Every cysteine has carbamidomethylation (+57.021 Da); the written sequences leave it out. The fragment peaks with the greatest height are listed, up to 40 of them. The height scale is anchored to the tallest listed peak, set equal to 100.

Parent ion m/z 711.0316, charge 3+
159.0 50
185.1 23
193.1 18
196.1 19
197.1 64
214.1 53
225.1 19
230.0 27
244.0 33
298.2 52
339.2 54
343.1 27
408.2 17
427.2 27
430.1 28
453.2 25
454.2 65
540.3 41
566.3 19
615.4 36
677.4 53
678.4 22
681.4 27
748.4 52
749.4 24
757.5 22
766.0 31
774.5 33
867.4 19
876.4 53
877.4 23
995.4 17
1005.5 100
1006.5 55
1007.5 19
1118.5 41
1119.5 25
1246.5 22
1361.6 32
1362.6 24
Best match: QLNDLWDQIEQAHLELR[Label:13C(6)15N(4)]
Confidence in the match: near certain
Elemental formula: C87[13C]6H145N23[15N]4O30; Mass error: -0.2 ppm; Backbone bonds with an ion: 12 of 16; Species: Homo sapiens
Explained peaks:
y1+: 185.1
y2+: 298.2
y3+: 427.2
y4+: 540.3
y5+: 677.4
y6+: 748.4
y7+: 876.4
y8+: 1005.5
y9+: 1118.5
y10+: 1246.5
y11+: 1361.6
y11++: 681.4
y12++: 774.5
b2-NH3+: 225.1
b4-H2O+: 453.2
b4-NH3+: 454.2
b5-H2O+: 566.3
b7-H2O+: 867.4
b8-H2O+: 995.4
a2+: 214.1
y5++ or b3-NH3+: 339.2
imm. W: 159.0
y5+ 13C: 678.4
y6+ 13C: 749.4
y7+ 13C: 877.4
y8+ 13C: 1006.5
y9+ 13C: 1119.5
y11+ 13C: 1362.6

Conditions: The origin of the sample is Homo sapiens. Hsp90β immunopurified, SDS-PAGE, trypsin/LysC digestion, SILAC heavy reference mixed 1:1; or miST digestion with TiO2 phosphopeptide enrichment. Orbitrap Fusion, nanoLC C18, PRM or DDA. The experiment used Orbitrap Fusion as its mass spectrometer. Fragments were measured at unit resolution, so match them within 0.5 m/z.